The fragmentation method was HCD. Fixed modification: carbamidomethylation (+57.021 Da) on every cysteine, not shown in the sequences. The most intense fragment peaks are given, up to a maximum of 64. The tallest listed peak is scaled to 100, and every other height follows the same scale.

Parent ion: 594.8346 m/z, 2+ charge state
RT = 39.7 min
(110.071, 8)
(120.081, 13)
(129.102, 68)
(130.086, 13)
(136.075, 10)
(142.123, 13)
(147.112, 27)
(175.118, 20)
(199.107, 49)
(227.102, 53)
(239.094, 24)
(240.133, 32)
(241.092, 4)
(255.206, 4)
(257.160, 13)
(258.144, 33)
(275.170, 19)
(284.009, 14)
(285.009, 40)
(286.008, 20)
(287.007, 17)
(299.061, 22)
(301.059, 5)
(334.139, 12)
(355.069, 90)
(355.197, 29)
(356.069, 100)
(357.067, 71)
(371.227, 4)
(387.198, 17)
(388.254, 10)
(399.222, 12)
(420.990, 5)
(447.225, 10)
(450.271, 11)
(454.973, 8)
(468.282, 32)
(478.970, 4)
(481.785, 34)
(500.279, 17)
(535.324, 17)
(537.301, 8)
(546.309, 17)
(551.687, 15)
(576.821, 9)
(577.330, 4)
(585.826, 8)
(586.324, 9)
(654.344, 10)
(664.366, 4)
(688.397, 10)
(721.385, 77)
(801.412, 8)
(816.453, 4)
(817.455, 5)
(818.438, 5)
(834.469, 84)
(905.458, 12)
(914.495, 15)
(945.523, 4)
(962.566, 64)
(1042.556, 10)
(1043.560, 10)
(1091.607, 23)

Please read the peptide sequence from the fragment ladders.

The uncharged mass of the precursor at m/z 594.8346 (2+) is 1187.655 Da.

y ions, from the C-terminus, starting at water plus a proton (19.018):
y1 147.112: +128.094 = K
y2 275.170: +128.058 = Q
y3 388.254: +113.084 = L/I
y4 535.324: +147.070 = F
y5 664.366: +129.042 = E
y6 721.385: +57.019 = G
y7 834.469: +113.084 = L/I
y8 962.566: +128.097 = K
y9 1091.607: +129.041 = E
Whole peptide (MH+) minus the last y ion: 97.05 = P

Reading the b ions from the N-terminus, with a proton (1.007) as the start:
b2 227.102: +226.095 = a mass that would fit E + P
b3 355.197: +128.095 = K
b4 468.282: +113.085 = L/I
b 654.344: +186.062 = a mass that would fit W, or A + D, or E + G
b 801.412: +147.068 = F
b 914.495: +113.083 = L/I
b 1042.556: +128.061 = Q
Whole peptide (MH+, less water) minus the last b ion: 128.10 = K

The matched peptide reads PEKLGEFLQK and has a calculated mass of 1187.655 Da. The steps do not tell L from I, so the letters chosen there are not shown by the ladders.

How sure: 99%
Peak labels: y7+ (834.469) | y6+ (721.385) | y1-H2O+ (129.102) | y8+ (962.566) | b2+ (227.102) | a2+ (199.107) | y8++ (481.785) | y2-NH3+ (258.144) | b4+ (468.282) | b3+ (355.197) | y1+ (147.112) | y9+ (1091.607) | y2+ (275.170) | y4+ (535.324) | y9++ (546.309) | b8+ (914.495) | immonium F (120.081) | y1-NH3+ (130.086) | y2-H2O+ (257.160) | int(GEF) (334.139) | b4-H2O+ (450.271) | b6+ (654.344) | int(LGEF) (447.225) | y3+ (388.254) | b9+ iso1 (1043.560) | b9+ (1042.556) | precursor-NH3++ (586.324) | y9-H2O++ (537.301) | b7+ (801.412) | precursor-H2O++ (585.826) | y7-H2O+ (816.453) | y3-NH3+ (371.227) | y5+ (664.366)